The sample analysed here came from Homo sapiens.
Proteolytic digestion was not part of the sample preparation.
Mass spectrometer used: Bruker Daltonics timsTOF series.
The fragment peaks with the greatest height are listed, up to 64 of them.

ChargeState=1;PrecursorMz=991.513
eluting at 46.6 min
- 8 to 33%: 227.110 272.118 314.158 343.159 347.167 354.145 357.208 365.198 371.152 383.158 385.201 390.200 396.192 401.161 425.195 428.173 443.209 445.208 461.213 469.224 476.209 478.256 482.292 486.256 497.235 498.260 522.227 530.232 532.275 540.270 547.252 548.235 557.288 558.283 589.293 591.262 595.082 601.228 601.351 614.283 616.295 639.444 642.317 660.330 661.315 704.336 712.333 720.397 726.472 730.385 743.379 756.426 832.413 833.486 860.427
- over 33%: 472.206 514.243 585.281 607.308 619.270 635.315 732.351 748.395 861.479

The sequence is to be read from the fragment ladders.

Precursor neutral mass is 990.506 Da (m/z 991.513, charge state 1+).

y series, C-terminal residue first, counted from water plus a proton (19.018):
y 478.256: +459.238 = an open gap
y 607.308: +129.052 = E
y 720.397: +113.089 = L/I
From the last y ion to the intact peptide (MH+): 271.12 = possibly D + R

The b-ion series, read from the N-terminus, with a start of 1.007 (one proton):
b 272.118: +271.111 = possibly D + R
b 385.201: +113.083 = L/I
b 514.243: +129.042 = E
b 585.281: +71.038 = A
b 732.351: +147.070 = F
b 860.427: +128.076 = Q
Remaining mass between the last b ion and MH+ - H2O: 113.08 = L/I

From these steps alone: [gap 271.111]LEAFQL. L = Leu or Ile.

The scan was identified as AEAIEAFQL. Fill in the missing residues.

- AEA: calculated 271.117, observed 271.111
Calculated mass 990.502 Da; observed 990.506 Da.

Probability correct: 0.90
Fragment assignments: b3 at 272.118; internal AFQ at 347.167; a4 at 357.208; b4 at 385.201; internal EAIE at 443.209; internal EAFQ at 476.209; y4 at 478.256; a5 at 486.256; b5 at 514.243; a6 at 557.288; a6 isotope at 558.283; b6 at 585.281; y5-H2O at 589.293; y5 at 607.308; y6 at 720.397; b7 at 732.351; a8 at 832.413; b8 at 860.427